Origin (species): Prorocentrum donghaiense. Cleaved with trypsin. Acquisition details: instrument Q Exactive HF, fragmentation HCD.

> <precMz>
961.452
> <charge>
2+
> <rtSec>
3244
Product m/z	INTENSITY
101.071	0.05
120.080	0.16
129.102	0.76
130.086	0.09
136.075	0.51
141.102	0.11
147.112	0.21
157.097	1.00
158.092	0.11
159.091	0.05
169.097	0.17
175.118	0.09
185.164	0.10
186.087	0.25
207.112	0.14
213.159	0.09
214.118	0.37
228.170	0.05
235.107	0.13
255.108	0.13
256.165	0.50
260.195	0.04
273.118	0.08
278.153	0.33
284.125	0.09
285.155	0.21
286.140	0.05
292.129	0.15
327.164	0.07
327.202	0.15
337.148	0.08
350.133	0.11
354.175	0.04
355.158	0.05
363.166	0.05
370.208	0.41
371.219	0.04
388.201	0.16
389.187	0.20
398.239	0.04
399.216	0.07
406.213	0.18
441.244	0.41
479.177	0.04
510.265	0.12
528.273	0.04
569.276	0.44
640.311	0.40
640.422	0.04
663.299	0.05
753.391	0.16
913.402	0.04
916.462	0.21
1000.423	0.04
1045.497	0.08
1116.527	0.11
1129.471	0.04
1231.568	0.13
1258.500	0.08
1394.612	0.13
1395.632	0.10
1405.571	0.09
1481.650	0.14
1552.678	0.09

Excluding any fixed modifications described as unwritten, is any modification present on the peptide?
Yes, this peptide carries carbamylation on the N-terminus.

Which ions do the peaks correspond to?
101.07 Imm-Q
129.10 a1
130.09 y1-NH3
136.08 Imm-Y
147.11 y1
157.10 b1
158.09 int NA-CO
186.09 int NA
207.11 int AY-CO
214.12 int VN
228.17 a2
235.11 int AY
255.11 int NAS-H2O
256.17 b2
273.12 int NAS
278.15 y2
285.16 int VNA
292.13 int YQ
350.13 int YDA
363.17 int AYQ
370.21 b3
388.20 y3-H2O
389.19 y3-NH3
406.21 y3
441.24 b4
479.18 int YDAE
510.27 b5-H2O
528.27 b5
569.28 y4
640.31 y5
753.39 y6
916.46 y7
1045.50 y8
1116.53 y9
1231.57 y10
1394.61 y11
1481.65 y12
1552.68 y13

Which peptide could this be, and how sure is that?
[Carbamyl]-LVNASYDAEYLAYQMK
Match confidence: probable
Next best: n/a

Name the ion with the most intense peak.
The ion b1 gives the peak at m/z 157.097; it corresponds to the first residue (L), charge 1+.